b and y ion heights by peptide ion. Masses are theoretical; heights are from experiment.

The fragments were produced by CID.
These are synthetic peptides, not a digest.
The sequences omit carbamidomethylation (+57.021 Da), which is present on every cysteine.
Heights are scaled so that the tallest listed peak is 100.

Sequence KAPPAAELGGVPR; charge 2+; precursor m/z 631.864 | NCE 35
	mz 483.772 intensity 3 <y10(2+)>
	mz 485.283 intensity 1 <y5>
	mz 532.298 intensity 100 <y11(2+)>
	mz 567.817 intensity 6 <y12(2+)>
	mz 598.367 intensity 1 <y6>
	mz 966.537 intensity 5 <y10>
	mz 1063.589 intensity 4 <y11>
	mz 1134.627 intensity 2 <y12>

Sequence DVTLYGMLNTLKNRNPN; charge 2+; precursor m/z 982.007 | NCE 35
	mz 316.150 intensity 2 <b3>
	mz 429.234 intensity 5 <b4>
	mz 500.258 intensity 8 <y4>
	mz 592.298 intensity 3 <b5>
	mz 614.300 intensity 30 <y5>
	mz 649.319 intensity 6 <b6>
	mz 657.851 intensity 4 <y11(2+)>
	mz 675.360 intensity 2 <b12(2+)>
	mz 686.362 intensity 10 <y12(2+)>
	mz 742.395 intensity 22 <y6>
	mz 767.893 intensity 18 <y13(2+)>
	mz 780.360 intensity 13 <b7>
	mz 810.432 intensity 22 <b14(2+)>
	mz 824.435 intensity 18 <y14(2+)>
	mz 855.480 intensity 12 <y7>
	mz 867.454 intensity 100 <b15(2+)>
	mz 874.959 intensity 11 <y15(2+)>
	mz 893.444 intensity 9 <b8>
	mz 915.980 intensity 35 <b16(2+)>
	mz 924.493 intensity 49 <y16(2+)>
	mz 956.527 intensity 18 <y8>
	mz 1007.487 intensity 4 <b9>
	mz 1070.570 intensity 26 <y9>
	mz 1108.534 intensity 7 <b10>
	mz 1183.654 intensity 17 <y10>
	mz 1221.618 intensity 4 <b11>
	mz 1314.695 intensity 7 <y11>
	mz 1349.713 intensity 1 <b12>
	mz 1371.716 intensity 24 <y12>
	mz 1463.756 intensity 4 <b13>
	mz 1534.779 intensity 11 <y13>
	mz 1619.857 intensity 6 <b14>
	mz 1733.900 intensity 3 <b15>

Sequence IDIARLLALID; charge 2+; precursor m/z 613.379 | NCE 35
	mz 247.129 intensity 12 <y2>
	mz 360.213 intensity 6 <y3>
	mz 431.250 intensity 12 <y4>
	mz 433.777 intensity 7 <b8(2+)>
	mz 490.319 intensity 60 <b9(2+)>
	mz 544.334 intensity 2 <y5>
	mz 546.861 intensity 100 <b10(2+)>
	mz 556.837 intensity 2 <y10(2+)>
	mz 569.341 intensity 7 <b5>
	mz 657.418 intensity 2 <y6>
	mz 682.425 intensity 2 <b6>
	mz 795.509 intensity 31 <b7>
	mz 866.546 intensity 23 <b8>
	mz 979.630 intensity 56 <b9>

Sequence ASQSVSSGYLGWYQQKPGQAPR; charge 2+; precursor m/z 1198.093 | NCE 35
	mz 343.209 intensity 1 <y3>
	mz 471.267 intensity 1 <y4>
	mz 473.235 intensity 1 <b5>
	mz 528.289 intensity 4 <y5>
	mz 625.342 intensity 100 <y6>
	mz 647.299 intensity 1 <b7>
	mz 753.437 intensity 24 <y7>
	mz 764.905 intensity 3 <y13(2+)>
	mz 846.436 intensity 3 <y14(2+)>
	mz 867.384 intensity 2 <b9>
	mz 874.947 intensity 4 <y15(2+)>
	mz 881.495 intensity 15 <y8>
	mz 918.463 intensity 6 <y16(2+)>
	mz 961.979 intensity 23 <y17(2+)>
	mz 962.963 intensity 2 <b18(2+)>
	mz 980.468 intensity 4 <b10>
	mz 1009.554 intensity 23 <y9>
	mz 1011.513 intensity 8 <y18(2+)>
	mz 1037.490 intensity 3 <b11>
	mz 1055.029 intensity 15 <y19(2+)>
	mz 1062.511 intensity 1 <b20(2+)>
	mz 1111.037 intensity 6 <b21(2+)>
	mz 1119.059 intensity 8 <y20(2+)>
	mz 1162.575 intensity 5 <y21(2+)>
	mz 1172.617 intensity 37 <y10>
	mz 1223.569 intensity 4 <b12>
	mz 1358.696 intensity 15 <y11>
	mz 1386.632 intensity 5 <b13>
	mz 1415.718 intensity 63 <y12>
	mz 1514.691 intensity 3 <b14>
	mz 1528.802 intensity 27 <y13>
	mz 1642.750 intensity 7 <b15>
	mz 1691.865 intensity 7 <y14>
	mz 1748.887 intensity 13 <y15>
	mz 1770.845 intensity 12 <b16>
	mz 1835.919 intensity 8 <y16>
	mz 1867.897 intensity 2 <b17>
	mz 1922.951 intensity 15 <y17>
	mz 1924.919 intensity 1 <b18>

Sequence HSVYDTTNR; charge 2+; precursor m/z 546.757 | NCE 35
	mz 175.119 intensity 10 <y1>
	mz 225.098 intensity 62 <b2>
	mz 289.162 intensity 3 <y2>
	mz 324.167 intensity 20 <b3>
	mz 385.177 intensity 3 <y6(2+)>
	mz 390.210 intensity 6 <y3>
	mz 402.680 intensity 5 <b7(2+)>
	mz 478.228 intensity 3 <y8(2+)>
	mz 487.230 intensity 11 <b4>
	mz 491.257 intensity 91 <y4>
	mz 602.257 intensity 47 <b5>
	mz 606.284 intensity 24 <y5>
	mz 703.305 intensity 4 <b6>
	mz 769.348 intensity 77 <y6>
	mz 804.352 intensity 3 <b7>
	mz 868.416 intensity 100 <y7>
	mz 918.395 intensity 6 <b8>
	mz 955.448 intensity 67 <y8>

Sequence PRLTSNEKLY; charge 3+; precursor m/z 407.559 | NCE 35
	mz 182.081 intensity 60 <y1>
	mz 184.126 intensity 2 <b3(2+)>
	mz 212.134 intensity 4 <y3(2+)>
	mz 234.650 intensity 23 <b4(2+)>
	mz 254.161 intensity 17 <b2>
	mz 278.166 intensity 30 <b5(2+)>
	mz 295.165 intensity 19 <y2>
	mz 333.676 intensity 40 <y5(2+)>
	mz 335.188 intensity 43 <b6(2+)>
	mz 367.245 intensity 9 <b3>
	mz 377.193 intensity 26 <y6(2+)>
	mz 399.709 intensity 21 <b7(2+)>
	mz 423.260 intensity 32 <y3>
	mz 463.756 intensity 28 <b8(2+)>
	mz 468.293 intensity 32 <b4>
	mz 484.258 intensity 6 <y8(2+)>
	mz 520.298 intensity 100 <b9(2+)>
	mz 552.303 intensity 62 <y4>
	mz 555.325 intensity 32 <b5>
	mz 562.309 intensity 9 <y9(2+)>
	mz 666.346 intensity 49 <y5>
	mz 669.368 intensity 6 <b6>
	mz 753.378 intensity 9 <y6>
	mz 798.410 intensity 4 <b7>

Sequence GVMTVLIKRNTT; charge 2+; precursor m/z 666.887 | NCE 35
	mz 221.113 intensity 1 <y2>
	mz 288.138 intensity 4 <b3>
	mz 366.722 intensity 3 <y6(2+)>
	mz 389.185 intensity 12 <b4>
	mz 423.264 intensity 8 <y7(2+)>
	mz 472.798 intensity 14 <y8(2+)>
	mz 488.254 intensity 8 <b5>
	mz 491.257 intensity 59 <y4>
	mz 499.813 intensity 11 <b9(2+)>
	mz 523.322 intensity 19 <y9(2+)>
	mz 556.834 intensity 12 <b10(2+)>
	mz 588.842 intensity 38 <y10(2+)>
	mz 601.338 intensity 17 <b6>
	mz 607.358 intensity 27 <b11(2+)>
	mz 619.352 intensity 63 <y5>
	mz 638.376 intensity 8 <y11(2+)>
	mz 714.422 intensity 9 <b7>
	mz 732.436 intensity 62 <y6>
	mz 845.520 intensity 100 <y7>
	mz 944.589 intensity 24 <y8>
	mz 998.618 intensity 10 <b9>
	mz 1045.636 intensity 15 <y9>
	mz 1112.661 intensity 3 <b10>
	mz 1176.677 intensity 5 <y10>

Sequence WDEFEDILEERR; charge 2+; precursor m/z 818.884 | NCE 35
	mz 302.114 intensity 2 <b2>
	mz 331.220 intensity 10 <y2>
	mz 408.240 intensity 17 <y6(2+)>
	mz 431.156 intensity 4 <b3>
	mz 460.263 intensity 9 <y3>
	mz 465.754 intensity 6 <y7(2+)>
	mz 530.275 intensity 2 <y8(2+)>
	mz 578.225 intensity 3 <b4>
	mz 589.305 intensity 1 <y4>
	mz 603.809 intensity 19 <y9(2+)>
	mz 668.331 intensity 100 <y10(2+)>
	mz 702.389 intensity 2 <y5>
	mz 707.267 intensity 2 <b5>
	mz 725.844 intensity 2 <y11(2+)>
	mz 930.500 intensity 3 <y7>
	mz 935.378 intensity 2 <b7>
	mz 1048.462 intensity 1 <b8>
	mz 1177.505 intensity 3 <b9>
	mz 1306.547 intensity 5 <b10>
	mz 1462.649 intensity 6 <b11>

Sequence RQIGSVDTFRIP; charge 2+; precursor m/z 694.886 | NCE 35
	mz 285.167 intensity 2 <b2>
	mz 385.256 intensity 2 <y3>
	mz 398.251 intensity 3 <b3>
	mz 455.272 intensity 2 <b4>
	mz 496.264 intensity 1 <y9(2+)>
	mz 532.324 intensity 2 <y4>
	mz 542.305 intensity 2 <b5>
	mz 580.812 intensity 100 <b10(2+)>
	mz 616.835 intensity 4 <y11(2+)>
	mz 633.372 intensity 95 <y5>
	mz 637.354 intensity 21 <b11(2+)>
	mz 641.373 intensity 8 <b6>
	mz 748.399 intensity 5 <y6>
	mz 756.400 intensity 96 <b7>
	mz 847.467 intensity 1 <y7>
	mz 857.448 intensity 7 <b8>
	mz 934.499 intensity 1 <y8>
	mz 991.521 intensity 3 <y9>
	mz 1004.516 intensity 4 <b9>
	mz 1104.605 intensity 3 <y10>
	mz 1232.663 intensity 9 <y11>

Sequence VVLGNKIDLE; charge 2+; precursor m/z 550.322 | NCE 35
	mz 199.144 intensity 34 <b2>
	mz 261.145 intensity 11 <y2>
	mz 312.228 intensity 10 <b3>
	mz 369.250 intensity 3 <b4>
	mz 376.171 intensity 6 <y3>
	mz 420.253 intensity 3 <b8(2+)>
	mz 451.253 intensity 56 <y8(2+)>
	mz 476.795 intensity 7 <b9(2+)>
	mz 483.293 intensity 3 <b5>
	mz 489.255 intensity 4 <y4>
	mz 500.787 intensity 7 <y9(2+)>
	mz 611.388 intensity 4 <b6>
	mz 617.350 intensity 4 <y5>
	mz 724.472 intensity 13 <b7>
	mz 731.393 intensity 8 <y6>
	mz 788.415 intensity 38 <y7>
	mz 839.499 intensity 19 <b8>
	mz 901.499 intensity 100 <y8>
	mz 952.583 intensity 29 <b9>
	mz 1000.567 intensity 1 <y9>

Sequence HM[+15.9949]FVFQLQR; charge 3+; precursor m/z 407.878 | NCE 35
	mz 175.119 intensity 11 <y1>
	mz 208.634 intensity 6 <y3(2+)>
	mz 266.123 intensity 26 <b4(2+)>
	mz 272.664 intensity 16 <y4(2+)>
	mz 285.102 intensity 2 <b2>
	mz 303.178 intensity 35 <y2>
	mz 339.657 intensity 36 <b5(2+)>
	mz 346.198 intensity 24 <y5(2+)>
	mz 395.732 intensity 3 <y6(2+)>
	mz 416.262 intensity 95 <y3>
	mz 432.170 intensity 5 <b3>
	mz 460.228 intensity 45 <b7(2+)>
	mz 524.258 intensity 5 <b8(2+)>
	mz 531.238 intensity 100 <b4>
	mz 544.320 intensity 57 <y4>
	mz 678.307 intensity 28 <b5>
	mz 691.389 intensity 15 <y5>
	mz 806.365 intensity 12 <b6>